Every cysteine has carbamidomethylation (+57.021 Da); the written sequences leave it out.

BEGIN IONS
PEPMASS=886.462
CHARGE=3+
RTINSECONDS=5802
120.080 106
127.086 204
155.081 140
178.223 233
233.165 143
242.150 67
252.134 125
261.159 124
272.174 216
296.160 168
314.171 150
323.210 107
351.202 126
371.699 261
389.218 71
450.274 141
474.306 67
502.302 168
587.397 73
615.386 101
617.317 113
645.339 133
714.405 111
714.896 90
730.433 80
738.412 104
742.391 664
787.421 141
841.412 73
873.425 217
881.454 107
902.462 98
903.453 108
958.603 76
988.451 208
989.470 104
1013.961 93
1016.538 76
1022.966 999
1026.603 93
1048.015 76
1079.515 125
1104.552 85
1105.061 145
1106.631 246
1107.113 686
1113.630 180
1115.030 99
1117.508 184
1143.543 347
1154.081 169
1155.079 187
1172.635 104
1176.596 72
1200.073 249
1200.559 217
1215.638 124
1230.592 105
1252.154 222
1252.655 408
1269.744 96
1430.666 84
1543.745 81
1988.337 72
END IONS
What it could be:
  GPPVVLEATLHLAEIEDMPPFEPR - very high, 99%
PTMs: none
Elemental formula: C121H189N29O36S
Share of listed intensity explained: 41%
Precursor neutral mass: 2656.364 Da
Ion assignments: 120.080 imm. F | 127.086 a2+ | 155.081 b2+ | 252.134 b3+ | 272.174 y2+ | 314.171 y5-H2O++ | 323.210 a4+ | 351.202 b4+ | 371.699 y6++ | 450.274 b5+ | 645.339 y5+ | 714.405 b14++ | 742.391 y6+ | 873.425 y7+ | 988.451 y8+ | 1048.015 y18++ | 1104.552 y19++ | 1105.061 y19++ 13C | 1117.508 y9+ | 1154.081 y20++ | 1230.592 y10+ | 1252.154 y22++ | 1252.655 y22++ 13C | 1430.666 y12+ | 1543.745 y13+

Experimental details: Proteins were cut into peptides with trypsin. Fragment spectra were generated by HCD and measured on Orbitrap Fusion Lumos.